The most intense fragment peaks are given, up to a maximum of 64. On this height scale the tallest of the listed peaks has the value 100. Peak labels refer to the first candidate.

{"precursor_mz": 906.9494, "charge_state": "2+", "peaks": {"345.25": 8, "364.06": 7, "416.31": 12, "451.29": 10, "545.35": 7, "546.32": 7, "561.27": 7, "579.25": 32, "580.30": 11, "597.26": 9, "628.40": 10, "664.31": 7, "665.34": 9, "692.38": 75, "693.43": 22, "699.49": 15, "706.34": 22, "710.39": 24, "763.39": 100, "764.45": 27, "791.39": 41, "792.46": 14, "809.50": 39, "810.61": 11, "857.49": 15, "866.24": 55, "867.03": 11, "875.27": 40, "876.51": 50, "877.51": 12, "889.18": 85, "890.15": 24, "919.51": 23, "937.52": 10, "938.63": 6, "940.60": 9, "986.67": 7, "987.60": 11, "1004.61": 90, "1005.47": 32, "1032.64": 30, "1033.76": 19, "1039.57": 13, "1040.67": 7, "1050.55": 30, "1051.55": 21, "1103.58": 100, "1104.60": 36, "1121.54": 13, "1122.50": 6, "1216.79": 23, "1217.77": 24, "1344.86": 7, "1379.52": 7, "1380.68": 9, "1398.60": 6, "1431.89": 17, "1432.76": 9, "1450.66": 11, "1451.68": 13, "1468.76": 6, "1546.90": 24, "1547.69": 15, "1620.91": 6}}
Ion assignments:
* 345.25 = y3
* 364.06 = b3-H2O
* 416.31 = y4
* 451.29 = b4-H2O
* 545.35 = y5
* 561.27 = b10++
* 579.25 = b5-H2O
* 597.26 = b5
* 692.38 = y6
* 699.49 = b12++
* 710.39 = b6
* 763.39 = y7
* 764.45 = y7 isotope
* 791.39 = b7-H2O
* 809.50 = b7
* 810.61 = b7 isotope
* 876.51 = y8
* 877.51 = y8 isotope
* 919.51 = b8-H2O
* 937.52 = b8
* 938.63 = b8 isotope
* 986.67 = y9-H2O
* 987.60 = y9-NH3
* 1004.61 = y9
* 1005.47 = y9 isotope
* 1032.64 = b9-H2O
* 1033.76 = b9-H2O isotope
* 1050.55 = b9
* 1051.55 = b9 isotope
* 1103.58 = y10
* 1104.60 = y10 isotope
* 1121.54 = b10
* 1122.50 = b10 isotope
* 1216.79 = y11
* 1344.86 = y12
* 1380.68 = b12-NH3
* 1431.89 = y13
* 1432.76 = y13 isotope
* 1450.66 = b13-H2O
* 1451.68 = b13-NH3
* 1468.76 = b13
* 1546.90 = y14
* 1620.91 = b15-H2O
Suggested sequence: EHDSQIVQIAM[Oxidation]EAGLR
ID confidence: secure
Runners-up: none
Elemental formula: C75H125N23O27S
Monoisotopic mass: 1811.8836 Da
Precursor error: +0.4 ppm
Share of listed intensity explained: 72%
Backbone bonds with an ion: 12 of 15
Protein: Roquin-1 (RC3H1, Q5TC82)
Position in protein: 282-297
Observed mass: 1811.884 Da

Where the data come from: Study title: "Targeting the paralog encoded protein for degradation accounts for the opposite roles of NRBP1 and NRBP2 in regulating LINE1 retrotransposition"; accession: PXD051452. Taxonomy: Homo sapiens. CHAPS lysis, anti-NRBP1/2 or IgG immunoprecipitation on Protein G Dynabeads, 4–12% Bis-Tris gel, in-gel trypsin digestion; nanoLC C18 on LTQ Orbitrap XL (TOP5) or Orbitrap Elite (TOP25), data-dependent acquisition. Sample details: strain: MCF-7; material: cells; extract: immunoprecipitate, in-gel trypsin digest. Proteolysis: trypsin. Fragment m/z values are accurate only to about 0.5.